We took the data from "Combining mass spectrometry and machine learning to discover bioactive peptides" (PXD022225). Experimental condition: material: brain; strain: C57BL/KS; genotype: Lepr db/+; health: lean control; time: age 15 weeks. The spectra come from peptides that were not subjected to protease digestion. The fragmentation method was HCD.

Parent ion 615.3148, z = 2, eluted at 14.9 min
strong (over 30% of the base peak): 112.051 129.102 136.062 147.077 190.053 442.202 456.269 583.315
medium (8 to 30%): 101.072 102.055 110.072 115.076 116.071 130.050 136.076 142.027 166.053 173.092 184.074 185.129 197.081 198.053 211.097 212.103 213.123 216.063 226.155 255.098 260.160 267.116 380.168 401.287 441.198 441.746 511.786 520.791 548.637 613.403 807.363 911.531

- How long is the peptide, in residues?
  The peptide has 10 residues.

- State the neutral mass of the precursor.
  1228.615 Da, obtained as 2 × (m/z − 1.00728).

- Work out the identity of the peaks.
  147.077 -> y1, 260.160 -> y2, 613.403 -> y5, 911.531 -> y8, 456.269 -> y8^2, 520.791 -> y9^2, 190.053 -> b1, 130.050 -> y1-NH3, 511.786 -> y9-H2O^2, 255.098 -> b2-CH4SO, 583.315 -> parent-CH4SO^2, 101.072 -> Imm-Q, 102.055 -> Imm-E

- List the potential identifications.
  (ac)-M(ox)EPNSPKKIQ - 0.99